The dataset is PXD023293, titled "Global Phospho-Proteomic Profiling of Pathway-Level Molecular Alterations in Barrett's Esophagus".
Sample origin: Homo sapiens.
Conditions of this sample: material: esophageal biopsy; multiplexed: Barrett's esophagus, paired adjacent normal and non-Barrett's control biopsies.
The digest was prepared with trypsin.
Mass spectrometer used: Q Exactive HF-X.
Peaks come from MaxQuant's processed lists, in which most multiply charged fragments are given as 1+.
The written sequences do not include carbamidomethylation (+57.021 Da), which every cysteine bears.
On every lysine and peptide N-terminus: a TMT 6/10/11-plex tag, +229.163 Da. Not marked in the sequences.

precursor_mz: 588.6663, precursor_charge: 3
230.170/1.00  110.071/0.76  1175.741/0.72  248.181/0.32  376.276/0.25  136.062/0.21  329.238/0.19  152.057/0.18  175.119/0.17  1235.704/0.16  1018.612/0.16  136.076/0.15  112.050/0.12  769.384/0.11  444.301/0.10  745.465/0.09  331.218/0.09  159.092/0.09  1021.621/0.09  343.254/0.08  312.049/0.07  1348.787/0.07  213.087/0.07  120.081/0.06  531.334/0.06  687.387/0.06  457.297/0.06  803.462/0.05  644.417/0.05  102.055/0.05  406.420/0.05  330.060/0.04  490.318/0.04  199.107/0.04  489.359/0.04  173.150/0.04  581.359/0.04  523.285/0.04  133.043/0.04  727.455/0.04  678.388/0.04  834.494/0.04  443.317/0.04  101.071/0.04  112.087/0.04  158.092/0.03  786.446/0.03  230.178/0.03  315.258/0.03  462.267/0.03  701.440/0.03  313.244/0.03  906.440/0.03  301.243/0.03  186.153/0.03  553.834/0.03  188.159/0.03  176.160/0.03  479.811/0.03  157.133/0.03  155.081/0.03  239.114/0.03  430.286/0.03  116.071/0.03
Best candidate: SLTLTIHTSYVGSR
Estimated confidence: 98%
Alternative assignments: none
Modified residues: only the fixed ones | Elemental formula: C75[13C]4H131N20[15N]O24 | Calculated mass: 1762.9780 Da | Cleavages seen: 7 of 13 | Species: Homo sapiens | Neutral mass: 1762.977 Da
Marked peaks:
230.170/1.00 [tag ion]  110.071/0.76 [Imm-H]  1175.741/0.72 [?]  248.181/0.32 [?]  376.276/0.25 [?]  136.062/0.21 [?]  329.238/0.19 [?]  152.057/0.18 [?]  175.119/0.17 [y1]  1235.704/0.16 [?]  1018.612/0.16 [?]  136.076/0.15 [Imm-Y]  112.050/0.12 [?]  769.384/0.11 [y7]  444.301/0.10 [?]  745.465/0.09 [b5]  331.218/0.09 [?]  159.092/0.09 [?]  1021.621/0.09 [?]  343.254/0.08 [?]  312.049/0.07 [?]  1348.787/0.07 [?]  213.087/0.07 [?]  120.081/0.06 [?]  531.334/0.06 [b3]  687.387/0.06 [?]  457.297/0.06 [?]  803.462/0.05 [?]  644.417/0.05 [b4]  102.055/0.05 [?]  406.420/0.05 [?]  330.060/0.04 [?]  490.318/0.04 [?]  199.107/0.04 [?]  489.359/0.04 [?]  173.150/0.04 [?]  581.359/0.04 [?]  523.285/0.04 [?]  133.043/0.04 [?]  727.455/0.04 [b5-H2O]  678.388/0.04 [?]  834.494/0.04 [?]  443.317/0.04 [?]  101.071/0.04 [?]  112.087/0.04 [Imm-R-NH3]  158.092/0.03 [y1-NH3]  786.446/0.03 [?]  230.178/0.03 [?]  315.258/0.03 [?]  462.267/0.03 [?]  701.440/0.03 [?]  313.244/0.03 [?]  906.440/0.03 [y8]  301.243/0.03 [?]  186.153/0.03 [?]  553.834/0.03 [?]  188.159/0.03 [?]  176.160/0.03 [?]  479.811/0.03 [?]  157.133/0.03 [?]  155.081/0.03 [?]  239.114/0.03 [?]  430.286/0.03 [b2]  116.071/0.03 [?]